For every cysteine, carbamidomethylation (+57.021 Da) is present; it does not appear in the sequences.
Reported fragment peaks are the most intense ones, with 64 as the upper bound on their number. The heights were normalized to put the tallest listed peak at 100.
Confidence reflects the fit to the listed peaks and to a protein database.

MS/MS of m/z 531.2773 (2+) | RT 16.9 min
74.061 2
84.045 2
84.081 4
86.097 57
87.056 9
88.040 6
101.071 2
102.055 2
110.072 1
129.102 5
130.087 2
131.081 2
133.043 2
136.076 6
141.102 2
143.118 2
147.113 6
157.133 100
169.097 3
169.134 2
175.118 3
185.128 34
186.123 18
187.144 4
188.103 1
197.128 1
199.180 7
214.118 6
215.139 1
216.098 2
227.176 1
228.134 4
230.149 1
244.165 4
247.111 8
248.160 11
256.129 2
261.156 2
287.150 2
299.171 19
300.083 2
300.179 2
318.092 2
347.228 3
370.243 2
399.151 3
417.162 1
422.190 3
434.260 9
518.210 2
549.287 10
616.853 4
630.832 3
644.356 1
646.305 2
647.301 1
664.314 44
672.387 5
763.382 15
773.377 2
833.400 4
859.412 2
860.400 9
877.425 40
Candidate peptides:
  AINVN[Deamidated]DSVTK [99%]
Mass error: -0.0 ppm
Explained intensity: 82%
From protein: Adenosylhomocysteinase (AHCY, P23526)
Organism: Homo sapiens
Precursor neutral mass: 1060.540 Da
Annotation: 147.113 (y(1)), 248.160 (y(2)), 347.228 (y(3)), 434.260 (y(4)), 549.287 (y(5)), 664.314 (y(6)), 763.382 (y(7)), 877.425 (y(8)), 185.128 (b(2)), 299.171 (b(3)), 129.102 (y(1)-H2O), 130.087 (y(1)-NH3), 230.149 (y(2)-H2O), 646.305 (y(6)-H2O), 859.412 (y(8)-H2O), 860.400 (y(8)-NH3), 157.133 (a(2)), 186.123 (internal NV-CO), 214.118 (internal NV), 228.134 (internal IN), 300.083 (internal N[Deamidated]DS-H2O), 318.092 (internal N[Deamidated]DS), 417.162 (internal VN[Deamidated]DS), 74.061 (imm(T)), 84.081 (imm(K-NH3)), 86.097 (imm(L/I)), 87.056 (imm(N)), 88.040 (imm(D))

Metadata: The sample was obtained from Homo sapiens. Sample conditions: run type: fraction series; strain: MHCC97H; material: cells; health: hepatocellular carcinoma; method: Q Exactive, data-dependent LC-MS/MS; fraction: fraction 19. Fragmentation mode: HCD.